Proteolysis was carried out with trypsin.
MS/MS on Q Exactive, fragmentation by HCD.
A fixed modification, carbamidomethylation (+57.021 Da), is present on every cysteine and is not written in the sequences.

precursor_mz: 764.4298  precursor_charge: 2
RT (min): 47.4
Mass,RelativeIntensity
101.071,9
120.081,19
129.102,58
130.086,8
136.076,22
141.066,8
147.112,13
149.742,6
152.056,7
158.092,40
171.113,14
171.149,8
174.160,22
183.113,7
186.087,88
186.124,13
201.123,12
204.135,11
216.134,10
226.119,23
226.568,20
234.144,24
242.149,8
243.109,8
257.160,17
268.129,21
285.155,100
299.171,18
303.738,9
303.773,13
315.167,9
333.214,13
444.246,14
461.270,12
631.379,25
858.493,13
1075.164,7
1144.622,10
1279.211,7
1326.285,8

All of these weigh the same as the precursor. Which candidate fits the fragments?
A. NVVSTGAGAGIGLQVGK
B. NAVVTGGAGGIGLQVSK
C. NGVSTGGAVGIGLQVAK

NAVVTGGAGGIGLQVSK, option B. b and y ions that find a matching peak: 2 for A, 9 for B and 1 for C.

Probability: 0.99
Marked peaks: 285.155: b3 | 186.087: b2 | 129.102: y1-H2O | 158.092: a2 | 631.379: y6 | 234.144: y2 | 268.129: b3-NH3 | 299.171: int GLQ | 257.160: a3 | 171.113: int AV | 444.246: y4-NH3 | 147.112: y1 | 858.493: y9 | 333.214: y3 | 461.270: y4 | 201.123: int VT | 216.134: y2-H2O | 1144.622: y13 | 101.071: imm. Q | 315.167: int QVS | 130.086: y1-NH3 | 243.109: int GGAG | 242.149: int LQ | 183.113: int VT-H2O